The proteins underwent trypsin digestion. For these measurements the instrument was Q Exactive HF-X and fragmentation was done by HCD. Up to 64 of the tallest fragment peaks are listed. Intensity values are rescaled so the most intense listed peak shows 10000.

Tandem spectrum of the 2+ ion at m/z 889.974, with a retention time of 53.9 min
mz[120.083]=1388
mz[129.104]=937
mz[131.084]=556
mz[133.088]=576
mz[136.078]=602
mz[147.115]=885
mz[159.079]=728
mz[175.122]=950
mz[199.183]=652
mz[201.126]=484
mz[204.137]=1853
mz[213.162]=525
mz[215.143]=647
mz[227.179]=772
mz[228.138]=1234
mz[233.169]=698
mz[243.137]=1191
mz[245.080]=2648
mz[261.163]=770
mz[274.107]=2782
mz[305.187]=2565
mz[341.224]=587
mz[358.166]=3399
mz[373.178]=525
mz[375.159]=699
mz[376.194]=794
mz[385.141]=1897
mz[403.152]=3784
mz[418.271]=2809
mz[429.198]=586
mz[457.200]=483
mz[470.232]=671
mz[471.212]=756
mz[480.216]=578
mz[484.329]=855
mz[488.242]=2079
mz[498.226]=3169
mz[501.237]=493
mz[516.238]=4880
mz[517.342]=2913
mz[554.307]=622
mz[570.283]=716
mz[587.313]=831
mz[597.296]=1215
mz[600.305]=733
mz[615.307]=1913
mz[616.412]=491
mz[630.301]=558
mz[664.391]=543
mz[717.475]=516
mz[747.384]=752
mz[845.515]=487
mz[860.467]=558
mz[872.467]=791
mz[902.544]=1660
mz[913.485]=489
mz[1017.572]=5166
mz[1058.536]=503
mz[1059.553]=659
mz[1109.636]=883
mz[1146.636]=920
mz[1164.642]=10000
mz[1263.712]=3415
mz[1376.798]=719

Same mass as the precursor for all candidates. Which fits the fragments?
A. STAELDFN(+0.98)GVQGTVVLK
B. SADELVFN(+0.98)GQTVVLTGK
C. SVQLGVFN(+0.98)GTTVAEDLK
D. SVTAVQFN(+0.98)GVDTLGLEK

Answer: B
Ion types: b and y; matched: 2 for A, 17 for B, 1 for C and 2 for D.

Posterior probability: 99%
Peak identities: y1 (147.12); y2 (204.14); y3 (305.19); y4 (418.27); y5 (517.34); y6 (616.41); y8 (845.52); y9 (902.54); y10 (1017.57); y11 (1164.64); y12 (1263.71); y13 (1376.80); b2 (159.08); b3 (274.11); b4 (403.15); b5 (516.24); b6 (615.31); y1-H2O (129.10); y11-H2O (1146.64); b4-H2O (385.14); b5-H2O (498.23); b6-H2O (597.30); a2 (131.08); a4 (375.16); a5 (488.24); a6 (587.31); int(TV) (201.13); int(LV) (213.16); int(LT) (215.14); int(EL) (243.14); int(DE) (245.08); int(DEL) (358.17); imm(F) (120.08)